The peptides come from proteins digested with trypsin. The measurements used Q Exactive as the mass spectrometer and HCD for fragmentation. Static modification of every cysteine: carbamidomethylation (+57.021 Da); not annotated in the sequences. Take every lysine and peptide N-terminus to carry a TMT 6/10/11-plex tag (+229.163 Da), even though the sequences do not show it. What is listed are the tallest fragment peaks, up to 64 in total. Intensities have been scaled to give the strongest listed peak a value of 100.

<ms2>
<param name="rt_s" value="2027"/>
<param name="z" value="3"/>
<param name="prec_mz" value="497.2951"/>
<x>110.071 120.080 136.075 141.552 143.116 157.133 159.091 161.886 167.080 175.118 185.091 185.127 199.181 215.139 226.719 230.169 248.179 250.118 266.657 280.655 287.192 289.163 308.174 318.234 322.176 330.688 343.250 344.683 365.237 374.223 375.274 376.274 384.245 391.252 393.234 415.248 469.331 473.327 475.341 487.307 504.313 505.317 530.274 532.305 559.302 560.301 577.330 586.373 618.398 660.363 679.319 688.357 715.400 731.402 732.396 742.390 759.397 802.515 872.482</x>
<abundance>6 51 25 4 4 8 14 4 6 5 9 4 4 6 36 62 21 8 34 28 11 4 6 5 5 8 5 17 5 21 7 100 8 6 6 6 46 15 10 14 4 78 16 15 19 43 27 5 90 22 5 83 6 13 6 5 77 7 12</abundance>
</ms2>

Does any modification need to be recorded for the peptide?
Modifications to report: none.

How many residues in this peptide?
Peptide length = 9 residues.

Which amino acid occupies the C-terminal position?
K = lysine.

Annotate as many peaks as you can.
y1	376.274
y2	505.317
y3	618.398
y5	802.515
b1	287.192
b2	374.223
b3	560.301
b4	688.357
b5	759.397
b6	872.482
y2-H2O	487.307
a3	532.305
a4	660.363
a5	731.402
internal AI-CO	157.133
internal AI	185.127
imm W	159.091
intact tag	230.169
a5 iso1	732.396

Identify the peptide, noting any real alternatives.
#1 GSWQAILEK (confidence 0.99)

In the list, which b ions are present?
b1, b2, b3, b4, b5 and b6.

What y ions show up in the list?
y1, y2, y3 and y5.

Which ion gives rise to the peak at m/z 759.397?
The ion at m/z 759.397 is b5, corresponding to the first 5 residues (GSWQA), charge 1+.

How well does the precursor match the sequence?
A theoretical m/z of 497.2975 puts the error at -4.8 ppm.